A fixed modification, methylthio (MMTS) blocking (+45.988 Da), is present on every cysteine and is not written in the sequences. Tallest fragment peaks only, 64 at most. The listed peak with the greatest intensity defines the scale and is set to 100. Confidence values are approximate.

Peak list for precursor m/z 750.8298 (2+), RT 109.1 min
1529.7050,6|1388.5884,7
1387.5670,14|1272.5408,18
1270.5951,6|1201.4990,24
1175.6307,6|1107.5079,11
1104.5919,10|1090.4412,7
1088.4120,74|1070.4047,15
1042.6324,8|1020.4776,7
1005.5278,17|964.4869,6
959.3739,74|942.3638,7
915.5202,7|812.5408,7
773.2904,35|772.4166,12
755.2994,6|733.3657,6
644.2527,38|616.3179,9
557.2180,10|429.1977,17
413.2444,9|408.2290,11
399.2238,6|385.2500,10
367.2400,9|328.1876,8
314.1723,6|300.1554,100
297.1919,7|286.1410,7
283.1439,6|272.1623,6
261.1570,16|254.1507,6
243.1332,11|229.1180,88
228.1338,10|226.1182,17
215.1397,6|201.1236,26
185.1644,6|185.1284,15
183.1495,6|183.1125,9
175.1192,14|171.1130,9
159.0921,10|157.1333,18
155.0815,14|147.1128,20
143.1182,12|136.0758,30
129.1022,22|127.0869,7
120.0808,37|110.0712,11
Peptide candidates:
- LDALEWESCFNK 99%
Modifications: only the fixed ones
Molecular formula: C66H97N15O21S2
Monoisotopic mass: 1499.6425 Da
Backbone bonds with an ion: 11 of 11
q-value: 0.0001
Observed mass: 1499.645 Da
Order not shown by the fragments: none
Identified fragments: b3 at 300.1554; b2 at 229.1180; y7 at 959.3739; y8 at 1088.4120; y5 at 644.2527; immonium F at 120.0808; y6 at 773.2904; a2 at 201.1236; y9 at 1201.4990; y1-H2O at 129.1022; y1 at 147.1128; y10 at 1272.5408; int AL-CO at 157.1333; int DALE at 429.1977; y2 at 261.1570; int AL at 185.1284; y8-H2O at 1070.4047; y11 at 1387.5670; int LE at 243.1332; y3 at 408.2290; y4 at 557.2180; immonium W at 159.0921; b4 at 413.2444; a3 at 272.1623; int ALE at 314.1723; int LE-CO at 215.1397

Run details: Sample origin: Rattus norvegicus. Sample details: strain: BXH6 recombinant inbred; material: liver; genotype: Tuft1 nonsense mutant. Enzymatic digestion was performed using trypsin. Spectra were acquired by HCD fragmentation; the instrument was Orbitrap Exploris 480.